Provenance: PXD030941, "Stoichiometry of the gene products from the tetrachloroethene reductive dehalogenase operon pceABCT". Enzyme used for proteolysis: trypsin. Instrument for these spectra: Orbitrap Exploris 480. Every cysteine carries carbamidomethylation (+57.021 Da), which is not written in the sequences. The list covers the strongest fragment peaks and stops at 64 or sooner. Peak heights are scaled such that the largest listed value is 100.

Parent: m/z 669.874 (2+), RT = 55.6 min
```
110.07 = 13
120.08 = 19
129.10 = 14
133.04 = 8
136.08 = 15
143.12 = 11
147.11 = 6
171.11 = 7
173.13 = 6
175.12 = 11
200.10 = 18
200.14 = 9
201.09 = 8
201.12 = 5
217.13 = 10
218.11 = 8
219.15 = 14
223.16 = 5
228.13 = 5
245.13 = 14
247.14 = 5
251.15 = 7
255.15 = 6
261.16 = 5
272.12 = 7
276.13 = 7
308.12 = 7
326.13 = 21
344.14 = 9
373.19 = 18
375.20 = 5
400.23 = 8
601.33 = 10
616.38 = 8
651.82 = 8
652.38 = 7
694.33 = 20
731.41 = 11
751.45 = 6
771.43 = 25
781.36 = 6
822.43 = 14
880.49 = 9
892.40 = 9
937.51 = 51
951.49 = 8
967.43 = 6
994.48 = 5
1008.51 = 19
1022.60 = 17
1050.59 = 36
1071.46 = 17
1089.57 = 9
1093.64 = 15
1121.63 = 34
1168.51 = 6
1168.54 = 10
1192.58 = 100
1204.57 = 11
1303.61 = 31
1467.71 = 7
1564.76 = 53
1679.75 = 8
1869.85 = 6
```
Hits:
1. LRPVGEVEGLAQA 0.99
Modified residues: none | Molecular formula: C58H99N17O19 | Matched intensity: 24% | Bonds covered: 6 of 12 | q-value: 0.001 | Neutral mass: 1337.733 Da | Termini: one end was not made by the enzyme | Order taken from the database: L1-E6, Q12-A13
Fragment matches:
* 937.51 = b9
* 1050.59 = b10
* 1121.63 = b11
* 200.10 = y2-H2O
* 1022.60 = a10
* 1093.64 = a11
* 880.49 = b8
* 201.09 = y2-NH3
* 218.11 = y2
* 272.12 = y3-NH3
* 652.38 = b6
* 751.45 = b7